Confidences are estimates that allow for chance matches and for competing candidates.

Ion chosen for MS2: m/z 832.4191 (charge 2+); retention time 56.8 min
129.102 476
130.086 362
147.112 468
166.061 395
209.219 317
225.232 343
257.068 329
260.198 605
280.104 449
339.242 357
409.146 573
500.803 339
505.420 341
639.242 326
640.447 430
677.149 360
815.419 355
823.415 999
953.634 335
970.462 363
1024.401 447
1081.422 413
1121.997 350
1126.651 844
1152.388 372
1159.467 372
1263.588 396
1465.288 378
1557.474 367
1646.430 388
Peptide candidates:
* (+27.99)-HNEETGDNVGPLIIK | 85%
* none of these | 15%
Modified residues: formylation on the N-terminus; Elemental formula: C71H114N20O26; Calculated mass: 1662.8213 Da; Intensity explained: 53%; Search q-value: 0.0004; Species: Mus musculus; Observed mass: 1662.824 Da; Residues whose order the peaks leave open: G6-V9, P11-I13
Labelled peaks: [(823.42, "parent-H2O^2+"), (1126.65, "y11"), (260.20, "y2"), (409.15, "b3"), (129.10, "y1-H2O"), (147.11, "y1"), (280.10, "b2"), (1024.40, "b9"), (640.45, "y6"), (1081.42, "b10"), (166.06, "b1"), (130.09, "y1-NH3"), (639.24, "b5")]

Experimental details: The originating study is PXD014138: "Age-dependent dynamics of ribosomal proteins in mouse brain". The material is from Mus musculus. Sample conditions: strain: CD-1 IGS. Protein digestion was performed with trypsin. Spectrometer: Orbitrap Fusion.